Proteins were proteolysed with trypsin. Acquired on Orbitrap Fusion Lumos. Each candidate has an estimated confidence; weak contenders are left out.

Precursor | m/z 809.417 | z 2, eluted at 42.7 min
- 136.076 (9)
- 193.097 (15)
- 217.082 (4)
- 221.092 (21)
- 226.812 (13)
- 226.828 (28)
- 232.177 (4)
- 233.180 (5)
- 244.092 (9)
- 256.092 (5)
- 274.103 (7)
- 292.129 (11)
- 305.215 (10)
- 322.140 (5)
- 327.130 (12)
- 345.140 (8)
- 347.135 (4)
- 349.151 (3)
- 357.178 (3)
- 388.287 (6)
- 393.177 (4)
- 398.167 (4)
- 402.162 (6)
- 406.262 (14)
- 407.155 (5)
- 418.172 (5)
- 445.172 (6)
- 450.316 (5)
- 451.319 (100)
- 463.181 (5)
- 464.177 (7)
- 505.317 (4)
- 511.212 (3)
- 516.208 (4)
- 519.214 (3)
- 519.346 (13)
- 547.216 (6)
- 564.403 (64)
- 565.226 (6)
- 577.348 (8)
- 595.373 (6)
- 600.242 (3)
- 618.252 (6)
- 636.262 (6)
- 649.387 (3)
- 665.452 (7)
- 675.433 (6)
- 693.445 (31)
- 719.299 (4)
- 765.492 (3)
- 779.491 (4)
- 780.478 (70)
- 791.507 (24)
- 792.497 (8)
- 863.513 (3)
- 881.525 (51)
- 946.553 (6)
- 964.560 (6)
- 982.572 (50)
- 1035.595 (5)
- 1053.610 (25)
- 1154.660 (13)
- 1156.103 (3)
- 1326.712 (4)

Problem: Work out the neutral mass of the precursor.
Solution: The expression (m/z − 1.00728) × 2 evaluates to 1616.819 Da.

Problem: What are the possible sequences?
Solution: GYAGDTATTSEIK(tmtpro)
Certainty: 0.99

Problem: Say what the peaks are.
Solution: 451.319 = y1, 564.403 = y2, 693.445 = y3, 780.478 = y4, 881.525 = y5, 982.572 = y6, 1053.610 = y7, 1154.660 = y8, 1326.712 = y10, 221.092 = b2, 292.129 = b3, 349.151 = b4, 464.177 = b5, 565.226 = b6, 636.262 = b7, 675.433 = y3-H2O, 863.513 = y5-H2O, 964.560 = y6-H2O, 1035.595 = y7-H2O, 547.216 = b6-H2O, 618.252 = b7-H2O, 719.299 = b8-H2O, 193.097 = a2, 217.082 = internal-DT, 244.092 = internal-AGD, 256.092 = internal-GDT-H2O, 274.103 = internal-GDT, 345.140 = internal-AGDT, 407.155 = internal-YAGD, 136.076 = Imm-Y, 305.215 = whole tag

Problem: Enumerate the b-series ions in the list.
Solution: b2, b3, b4, b5, b6 and b7.